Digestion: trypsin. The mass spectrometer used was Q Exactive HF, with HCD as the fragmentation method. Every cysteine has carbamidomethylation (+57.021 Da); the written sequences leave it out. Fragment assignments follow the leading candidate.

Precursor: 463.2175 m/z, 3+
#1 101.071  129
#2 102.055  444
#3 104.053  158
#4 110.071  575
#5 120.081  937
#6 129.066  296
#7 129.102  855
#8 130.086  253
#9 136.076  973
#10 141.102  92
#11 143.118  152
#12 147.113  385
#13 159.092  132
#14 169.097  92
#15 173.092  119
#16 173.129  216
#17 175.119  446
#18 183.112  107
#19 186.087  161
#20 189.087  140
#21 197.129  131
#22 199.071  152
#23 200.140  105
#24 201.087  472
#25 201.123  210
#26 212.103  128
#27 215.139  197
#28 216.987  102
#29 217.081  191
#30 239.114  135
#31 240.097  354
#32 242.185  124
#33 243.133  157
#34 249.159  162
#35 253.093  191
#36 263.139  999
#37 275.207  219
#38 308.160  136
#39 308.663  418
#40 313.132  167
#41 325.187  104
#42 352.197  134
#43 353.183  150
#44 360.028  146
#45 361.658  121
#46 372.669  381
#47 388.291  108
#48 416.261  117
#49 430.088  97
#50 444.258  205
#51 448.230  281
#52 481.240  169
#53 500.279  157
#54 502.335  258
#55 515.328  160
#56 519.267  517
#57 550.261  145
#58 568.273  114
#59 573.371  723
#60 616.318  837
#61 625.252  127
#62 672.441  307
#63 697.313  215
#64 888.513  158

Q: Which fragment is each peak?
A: 102.06 [immonium E] | 110.07 [immonium H] | 120.08 [immonium F] | 159.09 [immonium W] | 175.12 [y1] | 253.09 [b2] | 308.66 [y5(2+)] | 313.13 [b5(2+)] | 448.23 [y3] | 519.27 [y4] | 568.27 [y9(2+)] | 616.32 [y5] | 625.25 [b5]

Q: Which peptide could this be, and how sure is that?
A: HDKEDFPASWR
Confidence in the match: firm
Likely also present: QQIESEVANLKK (3+), giving 147.11 [y1] | 275.21 [y2] | 388.29 [y3] | 502.34 [y4] | 573.37 [y5] | 672.44 [y6] | 888.51 [y8]